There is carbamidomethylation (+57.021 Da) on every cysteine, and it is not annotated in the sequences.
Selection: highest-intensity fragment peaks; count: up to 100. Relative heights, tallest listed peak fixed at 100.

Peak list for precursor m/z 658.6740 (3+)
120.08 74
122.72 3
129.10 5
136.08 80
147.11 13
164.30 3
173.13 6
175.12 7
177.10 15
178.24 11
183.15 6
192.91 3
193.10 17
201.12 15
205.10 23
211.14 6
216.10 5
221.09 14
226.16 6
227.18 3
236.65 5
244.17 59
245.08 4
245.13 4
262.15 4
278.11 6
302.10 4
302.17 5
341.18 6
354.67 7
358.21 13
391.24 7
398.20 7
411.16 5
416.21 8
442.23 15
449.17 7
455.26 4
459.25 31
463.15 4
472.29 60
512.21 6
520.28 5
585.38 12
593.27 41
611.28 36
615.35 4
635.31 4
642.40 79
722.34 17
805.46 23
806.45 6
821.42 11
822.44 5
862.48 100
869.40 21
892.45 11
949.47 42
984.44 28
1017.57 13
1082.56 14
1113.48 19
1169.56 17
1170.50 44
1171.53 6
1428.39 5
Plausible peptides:
1) SDAHTVPLAGYGYGLPISR (very high, 99%)
Modifications: none; Molecular formula: C89H136N24O27; Calculated monoisotopic mass: 1973.0007 Da; Share of listed intensity explained: 56%; Bond coverage: 14 of 18; Neutral mass: 1973.000 Da; Residues the ladder does not order: S1-H4, P16-I17
Annotated peaks:
136.08 → imm Y
173.13 → TV-CO internal
175.12 → y(1)
183.15 → PL-CO internal
193.10 → GY-CO internal
201.12 → TV internal
211.14 → PL internal
221.09 → GY internal
236.65 → y(4)²⁺
262.15 → y(2)
278.11 → GYG internal
354.67 → b(7)²⁺
358.21 → y(3)-NH3
411.16 → b(4)
455.26 → y(4)-NH3
472.29 → y(4)
512.21 → b(5)
585.38 → y(5)
593.27 → b(6)-H2O
611.28 → b(6)
642.40 → y(6)
805.46 → y(7)
821.42 → b(8)
862.48 → y(8)
892.45 → b(9)
949.47 → b(10)
1082.56 → y(10)
1169.56 → b(12)

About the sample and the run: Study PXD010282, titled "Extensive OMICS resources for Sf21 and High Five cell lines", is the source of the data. The study's record names Spodoptera frugiperda and Trichoplusia ni. Recorded for this sample: strain: High Five; material: cells; extract: tryptic peptides, high pH reversed-phase prefractionated; method: MaxQuant Andromeda peak list, HCD FTMS. The peptides result from digestion with trypsin. Peaks come from MaxQuant's processed lists, in which most multiply charged fragments are given as 1+.